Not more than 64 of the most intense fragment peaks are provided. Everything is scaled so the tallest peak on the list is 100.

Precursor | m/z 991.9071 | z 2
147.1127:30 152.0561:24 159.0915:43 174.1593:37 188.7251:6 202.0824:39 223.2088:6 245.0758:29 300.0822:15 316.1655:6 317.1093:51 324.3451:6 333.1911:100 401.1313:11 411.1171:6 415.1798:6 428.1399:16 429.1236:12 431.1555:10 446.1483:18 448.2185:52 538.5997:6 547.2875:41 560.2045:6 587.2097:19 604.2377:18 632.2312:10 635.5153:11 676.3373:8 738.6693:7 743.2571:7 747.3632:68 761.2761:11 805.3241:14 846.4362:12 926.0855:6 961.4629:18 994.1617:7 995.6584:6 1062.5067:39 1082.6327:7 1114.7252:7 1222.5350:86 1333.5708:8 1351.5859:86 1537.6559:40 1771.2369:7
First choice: SNDEWEC[Carbamidomethyl]TDVAEVDWK
Posterior probability: 99%
Mods: carbamidomethylation on C7; Calculated monoisotopic mass: 1981.8000 Da; Source protein: DNA repair protein brc-2 (brc-2, G5EG86); Neutral mass: 1981.800 Da
Fragment matches:
y1+: 147.1127
y2+: 333.1911
y3+: 448.2185
y4+: 547.2875
y5+: 676.3373
y6+: 747.3632
y7+: 846.4362
y8+: 961.4629
y9+: 1062.5067
y10+: 1222.5350
y11+: 1351.5859
y12+: 1537.6559
b2+: 202.0824
b3+: 317.1093
b4+: 446.1483
b5+: 632.2312
b6+: 761.2761
y2-NH3+: 316.1655
y11-H2O+: 1333.5708
b3-NH3+: 300.0822
b4-H2O+: 428.1399
b4-NH3+: 429.1236
b6-H2O+: 743.2571
a5+: 604.2377
int DE: 245.0758
int DVAE: 415.1798
int DEW: 431.1555
W immonium: 159.0915

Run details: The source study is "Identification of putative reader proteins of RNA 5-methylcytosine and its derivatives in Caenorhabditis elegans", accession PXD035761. The sample originates from Caenorhabditis elegans. Whole-worm lysate pulldown with biotinylated modified RNA baits; TCEP reduction, iodoacetamide alkylation, Lys-C/trypsin digestion, C18 desalting; nano RP-LC (50 cm EASY-Spray C18, 4 h gradient) on Q Exactive, DDA top-15 HCD; MaxQuant, iBAQ. Protein digestion was performed with trypsin. Analysis was carried out on Q Exactive. Fragments with a clear isotope pattern were recalculated as singly charged ions.